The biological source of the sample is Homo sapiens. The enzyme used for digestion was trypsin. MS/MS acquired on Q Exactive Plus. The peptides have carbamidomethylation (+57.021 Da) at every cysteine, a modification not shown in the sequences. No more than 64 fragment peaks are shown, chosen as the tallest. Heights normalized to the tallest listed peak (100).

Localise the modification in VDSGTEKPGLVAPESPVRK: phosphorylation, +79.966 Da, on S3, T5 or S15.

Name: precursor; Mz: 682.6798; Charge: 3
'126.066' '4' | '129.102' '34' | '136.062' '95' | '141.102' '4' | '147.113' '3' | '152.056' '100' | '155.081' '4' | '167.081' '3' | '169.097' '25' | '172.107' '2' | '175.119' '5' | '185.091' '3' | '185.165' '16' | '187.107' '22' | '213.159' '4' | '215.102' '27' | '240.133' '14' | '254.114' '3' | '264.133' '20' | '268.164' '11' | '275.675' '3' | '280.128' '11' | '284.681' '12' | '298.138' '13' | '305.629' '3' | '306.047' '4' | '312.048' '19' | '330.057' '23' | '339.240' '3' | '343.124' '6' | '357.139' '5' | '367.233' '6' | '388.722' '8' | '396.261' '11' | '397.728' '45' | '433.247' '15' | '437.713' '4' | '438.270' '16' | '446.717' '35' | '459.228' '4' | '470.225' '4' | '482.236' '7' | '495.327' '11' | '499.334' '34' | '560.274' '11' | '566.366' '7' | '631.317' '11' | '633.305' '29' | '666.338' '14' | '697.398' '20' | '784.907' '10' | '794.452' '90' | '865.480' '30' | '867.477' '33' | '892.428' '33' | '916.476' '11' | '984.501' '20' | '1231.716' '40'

The modification lies on S15, hence VDSGTEKPGLVAPES[Phospho]PVRK. On the basis of y7²⁺ at 446.717, y7 at 892.428 and b10 at 984.501, the site that fits is S15, not T5. Putting the modification on S15 matches y7²⁺ at 446.717, y7 at 892.428 and b10 at 984.501; putting it on S3 does not.

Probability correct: 99%
Identified fragments: 147.113 [y1], 499.334 [y4], 666.338 [y5], 892.428 [y7], 446.717 [y7²⁺], 482.236 [y8²⁺], 916.476 [y17²⁺], 215.102 [b2], 984.501 [b10], 129.102 [y1-H2O], 284.681 [y5-H3PO4²⁺], 697.398 [y6-H3PO4], 794.452 [y7-H3PO4], 397.728 [y7-H3PO4²⁺], 437.713 [y7-H2O²⁺], 865.480 [y8-H3PO4], 433.247 [y8-H3PO4²⁺], 1231.716 [y12-H3PO4], 784.907 [y14-H2O²⁺], 867.477 [y17-H3PO4²⁺], 187.107 [a2], 141.102 [int(AP-CO)], 155.081 [int(PG)], 169.097 [int(AP)], 185.165 [int(LV-CO)], 213.159 [int(LV)], 268.164 [int(PGL)], 280.128 [int(APE-H2O)], 298.138 [int(APE)], 367.233 [int(PGLV)], 396.261 [int(KPGL)], 438.270 [int(PGLVA)]